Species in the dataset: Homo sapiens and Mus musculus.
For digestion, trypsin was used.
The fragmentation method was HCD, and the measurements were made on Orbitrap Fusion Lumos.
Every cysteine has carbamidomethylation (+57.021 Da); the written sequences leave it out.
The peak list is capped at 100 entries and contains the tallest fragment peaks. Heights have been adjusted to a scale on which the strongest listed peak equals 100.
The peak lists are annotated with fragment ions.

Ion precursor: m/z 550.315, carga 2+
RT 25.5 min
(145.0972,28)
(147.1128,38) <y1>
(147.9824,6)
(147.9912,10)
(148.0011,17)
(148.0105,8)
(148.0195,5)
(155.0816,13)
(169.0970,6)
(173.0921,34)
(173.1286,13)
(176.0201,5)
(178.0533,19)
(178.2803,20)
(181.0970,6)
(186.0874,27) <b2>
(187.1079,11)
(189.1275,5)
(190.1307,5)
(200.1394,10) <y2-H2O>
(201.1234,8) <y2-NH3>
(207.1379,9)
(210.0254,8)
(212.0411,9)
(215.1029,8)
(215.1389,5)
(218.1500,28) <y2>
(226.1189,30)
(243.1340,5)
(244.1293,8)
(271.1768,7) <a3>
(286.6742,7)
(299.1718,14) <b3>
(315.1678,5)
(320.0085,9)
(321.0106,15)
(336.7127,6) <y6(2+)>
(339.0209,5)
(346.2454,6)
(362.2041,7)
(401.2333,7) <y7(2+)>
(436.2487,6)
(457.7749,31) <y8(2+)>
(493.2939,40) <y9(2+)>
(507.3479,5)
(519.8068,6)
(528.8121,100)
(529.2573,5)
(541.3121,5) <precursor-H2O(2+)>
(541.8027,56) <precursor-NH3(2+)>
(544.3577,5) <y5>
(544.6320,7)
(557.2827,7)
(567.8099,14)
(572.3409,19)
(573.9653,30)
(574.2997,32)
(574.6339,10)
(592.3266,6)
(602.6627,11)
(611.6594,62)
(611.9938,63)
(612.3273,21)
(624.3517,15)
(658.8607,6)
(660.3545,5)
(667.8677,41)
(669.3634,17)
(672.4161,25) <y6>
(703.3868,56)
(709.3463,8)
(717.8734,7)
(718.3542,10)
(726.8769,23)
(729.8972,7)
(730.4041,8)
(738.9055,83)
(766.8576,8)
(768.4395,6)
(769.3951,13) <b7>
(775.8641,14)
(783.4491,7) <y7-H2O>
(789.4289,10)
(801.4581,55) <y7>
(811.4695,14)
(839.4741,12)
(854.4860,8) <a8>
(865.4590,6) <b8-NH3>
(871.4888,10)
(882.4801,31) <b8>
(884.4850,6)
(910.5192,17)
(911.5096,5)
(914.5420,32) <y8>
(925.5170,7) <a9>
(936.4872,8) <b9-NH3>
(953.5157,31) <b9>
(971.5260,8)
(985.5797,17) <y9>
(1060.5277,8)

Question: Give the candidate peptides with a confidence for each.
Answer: [Carbamyl]-AALEQRGLAK, 85%; else something else, 15%

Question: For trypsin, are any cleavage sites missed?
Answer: Cleavage was missed after R6, for a total of 1.

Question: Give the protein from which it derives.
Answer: Apoptotic chromatin condensation inducer in the nucleus (ACIN1, Q9UKV3, Homo sapiens), residues 82 to 91; the same sequence is also encoded elsewhere (other genes: 1).

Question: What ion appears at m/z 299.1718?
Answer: m/z 299.1718 is assigned as b3, that is, the first 3 residues (AAL), charge 1+.

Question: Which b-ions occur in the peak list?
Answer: b2, b3, b7, b8 and b9.